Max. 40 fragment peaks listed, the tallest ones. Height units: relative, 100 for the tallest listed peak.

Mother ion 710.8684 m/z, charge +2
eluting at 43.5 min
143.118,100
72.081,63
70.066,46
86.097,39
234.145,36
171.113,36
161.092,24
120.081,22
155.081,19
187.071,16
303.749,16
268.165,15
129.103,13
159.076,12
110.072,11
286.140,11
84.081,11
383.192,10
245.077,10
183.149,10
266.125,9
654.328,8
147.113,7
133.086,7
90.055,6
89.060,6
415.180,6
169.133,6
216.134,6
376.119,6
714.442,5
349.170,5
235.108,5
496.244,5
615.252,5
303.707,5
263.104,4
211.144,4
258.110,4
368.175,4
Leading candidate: IPGIDSDKVFDSK
Estimated confidence: secure
Modified residues: none; Calculated mass: 1419.7246 Da; Mass error: -1.6 ppm; Cleavages seen: 7 of 12; Observed mass: 1419.722 Da; Residues the ladder does not order: I4-V9
Identified fragments: 70.066 is imm. P, 72.081 is imm. V, 84.081 is imm. K-NH3, 86.097 is imm. L/I, 120.081 is imm. F, 129.103 is y1-H2O, 143.118 is internal GI-CO, 147.113 is y1, 155.081 is internal PG, 171.113 is internal GI, 183.149 is a2, 211.144 is b2, 216.134 is y2-H2O, 234.145 is y2, 235.108 is internal FD-CO, 263.104 is internal FD, 268.165 is b3, 286.140 is internal GID, 349.170 is y3, 383.192 is internal PGID, 496.244 is y4, 654.328 is y12++

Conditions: Origin (species): Fructobacillus tropaeoli. Protease: trypsin. How were the spectra acquired? On Q Exactive HF, using HCD.